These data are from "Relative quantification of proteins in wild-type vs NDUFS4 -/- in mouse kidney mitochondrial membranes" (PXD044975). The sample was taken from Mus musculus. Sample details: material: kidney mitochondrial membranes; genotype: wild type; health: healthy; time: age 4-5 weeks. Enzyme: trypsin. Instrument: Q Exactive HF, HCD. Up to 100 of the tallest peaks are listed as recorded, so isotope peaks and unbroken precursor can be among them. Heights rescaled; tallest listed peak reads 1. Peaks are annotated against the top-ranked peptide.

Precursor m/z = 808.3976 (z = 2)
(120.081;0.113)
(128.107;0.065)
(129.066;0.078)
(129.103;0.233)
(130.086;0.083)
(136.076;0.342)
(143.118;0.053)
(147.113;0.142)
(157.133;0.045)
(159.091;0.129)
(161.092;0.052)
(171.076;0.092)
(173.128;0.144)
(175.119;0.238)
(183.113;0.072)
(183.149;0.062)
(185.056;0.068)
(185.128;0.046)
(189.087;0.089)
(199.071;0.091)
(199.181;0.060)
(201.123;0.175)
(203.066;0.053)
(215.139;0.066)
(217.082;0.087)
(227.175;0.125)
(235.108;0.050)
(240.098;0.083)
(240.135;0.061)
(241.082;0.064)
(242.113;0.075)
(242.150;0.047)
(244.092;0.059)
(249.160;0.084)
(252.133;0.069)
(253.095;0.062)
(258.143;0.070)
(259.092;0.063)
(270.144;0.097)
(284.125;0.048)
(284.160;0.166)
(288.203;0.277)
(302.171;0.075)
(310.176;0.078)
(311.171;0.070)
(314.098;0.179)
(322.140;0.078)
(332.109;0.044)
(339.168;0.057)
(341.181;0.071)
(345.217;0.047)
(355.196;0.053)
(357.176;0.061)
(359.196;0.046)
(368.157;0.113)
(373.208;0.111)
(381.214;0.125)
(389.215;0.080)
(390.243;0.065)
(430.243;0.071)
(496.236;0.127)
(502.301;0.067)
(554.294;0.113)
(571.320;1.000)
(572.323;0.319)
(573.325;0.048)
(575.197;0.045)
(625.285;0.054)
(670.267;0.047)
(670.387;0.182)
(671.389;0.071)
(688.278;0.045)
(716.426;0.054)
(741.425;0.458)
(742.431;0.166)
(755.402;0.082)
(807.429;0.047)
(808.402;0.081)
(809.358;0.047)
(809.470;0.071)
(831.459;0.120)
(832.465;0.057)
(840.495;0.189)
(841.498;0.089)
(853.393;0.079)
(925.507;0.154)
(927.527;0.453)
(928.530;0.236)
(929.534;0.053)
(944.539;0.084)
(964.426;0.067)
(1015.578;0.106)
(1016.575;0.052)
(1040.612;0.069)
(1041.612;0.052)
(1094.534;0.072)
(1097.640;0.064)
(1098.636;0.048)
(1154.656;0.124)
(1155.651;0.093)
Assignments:
- 147.113: y1 +K
- 310.176: y2 +Y
- 381.214: y3 +A
- 496.236: y4 +N[+0.9840]
- 625.285: y5 +E
- 853.393: y7 +DI
- 1094.534: y9 +LQ
- 201.123: b2 +VT
- 359.196: b4 +SA
- 129.103: y1-H2O
- 130.086: y1-NH3
- 964.426: y8-NH3
- 183.113: b2-H2O
- 270.144: b3-H2O
- 341.181: b4-H2O
- 173.128: a2
- 136.076: imm(Y)
Proposed peptide: VTSAYLQDIEN[+0.9840]AYK - 99%
Mods: deamidation on N11 | Monoisotopic mass: 1614.7777 Da | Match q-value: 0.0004 | Precursor neutral mass: 1614.781 Da
Further peaks fit a co-eluting peptide: DSEEGGLSVAVPGEIR (2+, m/z 807.90): y1 175.119, b2 203.066, y2 288.203, b3 332.109, y5 571.320, b6 575.197, y6 670.387, b7 688.278, y7 741.425, y8 840.495, y9 927.527, y10 1040.612, y12 1154.656